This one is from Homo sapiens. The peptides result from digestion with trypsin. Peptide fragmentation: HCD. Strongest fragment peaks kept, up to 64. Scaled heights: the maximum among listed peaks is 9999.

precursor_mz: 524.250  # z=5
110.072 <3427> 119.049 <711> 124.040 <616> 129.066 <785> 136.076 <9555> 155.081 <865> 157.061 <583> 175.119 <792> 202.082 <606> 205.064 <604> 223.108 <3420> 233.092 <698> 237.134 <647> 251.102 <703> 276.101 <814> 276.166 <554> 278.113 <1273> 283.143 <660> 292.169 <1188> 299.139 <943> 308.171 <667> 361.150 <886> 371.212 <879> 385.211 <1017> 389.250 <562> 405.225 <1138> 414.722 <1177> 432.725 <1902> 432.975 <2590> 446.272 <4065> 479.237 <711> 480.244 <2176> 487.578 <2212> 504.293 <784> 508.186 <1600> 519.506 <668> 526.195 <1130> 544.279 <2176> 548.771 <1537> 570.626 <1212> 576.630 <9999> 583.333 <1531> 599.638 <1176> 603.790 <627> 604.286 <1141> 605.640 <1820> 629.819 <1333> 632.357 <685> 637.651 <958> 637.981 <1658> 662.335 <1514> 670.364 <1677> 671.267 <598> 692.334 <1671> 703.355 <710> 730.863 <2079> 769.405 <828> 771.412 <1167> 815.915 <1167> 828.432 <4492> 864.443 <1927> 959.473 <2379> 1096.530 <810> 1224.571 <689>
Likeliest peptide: AGM[+15.9949]SYYNSPGLHVQHMGTSHGITR (probable, 90%)
Modifications: oxidation on M3
Chemical formula: C111H169N35O35S2
Theoretical neutral mass: 2616.1962 Da
Bonds covered: 18 of 23
Species: Homo sapiens
Order not fixed by the main ion series: A1-G2, S4-Y5, Y6-N7, G10-L11, V13-Q14
Marked peaks: 576.630: y16^3+; 136.076: imm Y; 828.432: y8; 446.272: y4; 110.072: imm H; 223.108: int(SY-CO); 959.473: y9; 487.578: y13^3+; 480.244: y9^2+; 544.279: y15^3+; 730.863: y13^2+; 864.443: y16^2+; 605.640: y17^3+; 670.364: y6; 508.186: b5-H2O; 548.771: y10^2+; 583.333: y5; 662.335: y12^2+; 278.113: int(YN); 292.169: y5^2+; 414.722: y8^2+; 771.412: y7; 815.915: y15^2+; 604.286: y11-NH3^2+; 405.225: int(PGLH); 526.195: b5; 155.081: int(PG); 276.101: b3; 1096.530: y10; 175.119: y1; 129.066: b2; 504.293: int(PGLHV); 251.102: int(SY); 233.092: int(SY-H2O); 308.171: int(GLH); 237.134: int(HV); 603.790: y11-H2O^2+; 202.082: int(NS); 205.064: int(GM[+15.9949]); 389.250: y3; 276.166: y2